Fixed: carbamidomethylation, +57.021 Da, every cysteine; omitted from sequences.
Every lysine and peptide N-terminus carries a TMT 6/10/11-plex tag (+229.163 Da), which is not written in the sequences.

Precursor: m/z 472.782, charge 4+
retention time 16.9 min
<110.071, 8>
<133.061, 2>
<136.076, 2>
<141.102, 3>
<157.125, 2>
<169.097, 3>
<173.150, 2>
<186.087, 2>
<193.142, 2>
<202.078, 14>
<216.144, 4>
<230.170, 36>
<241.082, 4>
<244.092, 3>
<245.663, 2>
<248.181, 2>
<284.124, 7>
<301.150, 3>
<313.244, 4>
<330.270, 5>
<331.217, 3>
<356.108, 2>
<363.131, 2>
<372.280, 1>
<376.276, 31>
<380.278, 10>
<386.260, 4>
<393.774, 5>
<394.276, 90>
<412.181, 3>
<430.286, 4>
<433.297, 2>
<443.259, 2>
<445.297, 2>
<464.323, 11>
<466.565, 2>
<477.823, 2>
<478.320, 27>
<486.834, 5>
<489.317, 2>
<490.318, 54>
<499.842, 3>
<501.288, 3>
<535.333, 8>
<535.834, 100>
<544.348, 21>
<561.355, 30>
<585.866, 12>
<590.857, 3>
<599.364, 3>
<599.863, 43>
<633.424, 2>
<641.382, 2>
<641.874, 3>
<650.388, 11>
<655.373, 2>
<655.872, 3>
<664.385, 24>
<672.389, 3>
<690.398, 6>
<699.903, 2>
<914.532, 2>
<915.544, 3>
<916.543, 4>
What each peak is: 376.276: y1; 490.318: y2; 245.663: y2 2+; 561.355: y3; 690.398: y4; 331.217: b1; 430.286: b2; 394.276: b3 2+; 478.320: b5 2+; 535.834: b6 2+; 599.863: b7 2+; 664.385: b8 2+; 699.903: b9 2+; 672.389: y4-H2O; 590.857: b7-H2O 2+; 655.373: b8-H2O 2+; 655.872: b8-NH3 2+; 141.102: internal PA-CO; 169.097: internal PA; 186.087: internal AN; 244.092: internal DQ; 284.124: internal PAD; 412.181: internal PADQ; 641.382: internal KPAD; 230.170: tag ion
Match: TVKPADQEANK
Confidence in the match: 99%
Modifications: only the fixed ones | Elemental formula: C74[13C]12H145N18[15N]3O25 | Cleavages seen: 9 of 10 | Order not fixed by the main ion series: P4-A5

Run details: The specimen is from Chryseobacterium sp. P567. Sample details: strain: WX1; material: cells; time: 24 h; medium: doxycycline degradation medium. Enzyme: trypsin. MS2 spectra: HCD, acquired on Orbitrap Exploris 480.